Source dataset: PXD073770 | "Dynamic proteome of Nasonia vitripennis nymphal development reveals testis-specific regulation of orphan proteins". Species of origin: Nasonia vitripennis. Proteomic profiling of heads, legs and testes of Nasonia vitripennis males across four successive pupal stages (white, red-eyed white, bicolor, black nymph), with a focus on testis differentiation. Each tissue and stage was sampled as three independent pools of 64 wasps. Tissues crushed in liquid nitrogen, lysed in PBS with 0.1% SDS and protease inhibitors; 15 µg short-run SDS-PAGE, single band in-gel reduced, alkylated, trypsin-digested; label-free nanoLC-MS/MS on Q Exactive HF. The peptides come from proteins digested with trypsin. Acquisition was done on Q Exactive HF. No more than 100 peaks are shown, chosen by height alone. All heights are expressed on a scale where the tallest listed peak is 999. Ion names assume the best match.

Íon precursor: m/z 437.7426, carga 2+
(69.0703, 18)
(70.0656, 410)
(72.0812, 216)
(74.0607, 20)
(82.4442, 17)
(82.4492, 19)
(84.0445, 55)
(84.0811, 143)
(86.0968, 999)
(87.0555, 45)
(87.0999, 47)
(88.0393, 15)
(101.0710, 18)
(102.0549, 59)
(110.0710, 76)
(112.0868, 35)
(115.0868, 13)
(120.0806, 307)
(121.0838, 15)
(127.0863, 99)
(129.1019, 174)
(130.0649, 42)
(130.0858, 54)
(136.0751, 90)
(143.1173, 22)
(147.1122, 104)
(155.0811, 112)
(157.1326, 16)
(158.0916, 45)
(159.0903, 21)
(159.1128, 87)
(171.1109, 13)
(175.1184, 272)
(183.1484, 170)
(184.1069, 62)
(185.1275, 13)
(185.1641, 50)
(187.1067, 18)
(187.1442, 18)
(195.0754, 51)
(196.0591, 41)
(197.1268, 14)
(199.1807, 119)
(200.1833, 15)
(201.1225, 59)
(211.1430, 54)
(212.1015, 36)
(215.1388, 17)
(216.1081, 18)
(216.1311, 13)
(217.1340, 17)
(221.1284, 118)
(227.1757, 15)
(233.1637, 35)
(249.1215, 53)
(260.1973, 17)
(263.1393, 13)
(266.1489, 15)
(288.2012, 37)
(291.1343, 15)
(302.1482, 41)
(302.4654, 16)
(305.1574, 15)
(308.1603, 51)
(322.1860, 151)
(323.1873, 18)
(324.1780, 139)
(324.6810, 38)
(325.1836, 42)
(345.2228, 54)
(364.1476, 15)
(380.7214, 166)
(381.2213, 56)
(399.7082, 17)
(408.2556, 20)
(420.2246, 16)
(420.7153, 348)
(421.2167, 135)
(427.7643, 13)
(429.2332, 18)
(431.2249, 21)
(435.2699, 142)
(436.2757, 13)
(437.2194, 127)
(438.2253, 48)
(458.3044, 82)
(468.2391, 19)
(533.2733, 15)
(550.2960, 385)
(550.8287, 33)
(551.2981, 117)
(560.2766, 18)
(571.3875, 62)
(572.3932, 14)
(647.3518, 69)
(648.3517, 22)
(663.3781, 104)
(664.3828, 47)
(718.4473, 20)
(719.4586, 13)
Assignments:
immonium P: 70.07
immonium L/I: 86.10
a1: 87.06
immonium L/I iso1: 87.10
immonium D: 88.04
immonium R-NH3: 112.09
immonium F: 120.08
immonium F iso1: 121.08
y1-NH3: 158.09
y1: 175.12
internal-PL-CO: 183.15
a2: 184.11
b2-NH3: 195.08
internal-PL: 211.14
b2: 212.10
y2-NH3: 305.16
b3-NH3: 308.16
y2: 322.19
y2 iso1: 323.19
y6^2: 380.72
y6^2 iso1: 381.22
y3: 435.27
y3 iso1: 436.28
y4-NH3: 533.27
y4: 550.30
y4 iso1: 551.30
y5: 663.38
y5 iso1: 664.38
Peptide: NPLDLFR
How sure: 0.99
PTMs: none | Elemental formula: C40H63N11O11 | Monoisotopic mass: 873.4709 Da | Precursor error: -0.2 ppm | Share of listed intensity explained: 51% | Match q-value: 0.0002